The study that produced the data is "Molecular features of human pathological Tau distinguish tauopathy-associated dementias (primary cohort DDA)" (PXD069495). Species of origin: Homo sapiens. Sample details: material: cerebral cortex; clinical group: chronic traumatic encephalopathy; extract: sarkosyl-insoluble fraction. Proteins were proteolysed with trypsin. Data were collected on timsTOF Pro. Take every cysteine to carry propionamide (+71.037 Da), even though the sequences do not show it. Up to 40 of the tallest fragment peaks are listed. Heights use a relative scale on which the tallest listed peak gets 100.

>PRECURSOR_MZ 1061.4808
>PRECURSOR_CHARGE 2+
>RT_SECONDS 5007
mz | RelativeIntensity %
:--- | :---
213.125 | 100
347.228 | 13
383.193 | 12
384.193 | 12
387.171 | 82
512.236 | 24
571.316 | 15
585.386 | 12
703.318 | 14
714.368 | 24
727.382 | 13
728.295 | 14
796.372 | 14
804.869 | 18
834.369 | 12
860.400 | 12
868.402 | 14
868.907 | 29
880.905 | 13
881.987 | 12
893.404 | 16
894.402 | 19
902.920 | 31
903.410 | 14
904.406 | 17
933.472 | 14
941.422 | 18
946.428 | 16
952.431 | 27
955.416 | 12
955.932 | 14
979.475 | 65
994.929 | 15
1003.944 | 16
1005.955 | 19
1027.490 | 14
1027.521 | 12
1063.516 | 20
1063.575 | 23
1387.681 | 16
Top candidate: ISAEEALQHPYFSDFCPP 90%
Chemical formula: C97H136N22O30S | Explained intensity: 47% | Bond coverage: 5 of 17 | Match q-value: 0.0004 | Protein: Cyclin-dependent kinase 5 (CDK5, Q00535) | Residues: 275-292 | Neutral mass: 2120.947 Da | Residues the ladder does not order: I1-L7, Q8-H9, P10-F15
Explained peaks:
- y2, 213.125
- y3, 387.171
- b9, 979.475
- y16-H2O++, 952.431
- b5-H2O, 512.236
- b7, 714.368
- b16-H2O++, 946.428
- b17++, 1003.944
- b17-H2O++, 994.929
- b15++, 868.402
- b4-H2O, 383.193
- b16++, 955.416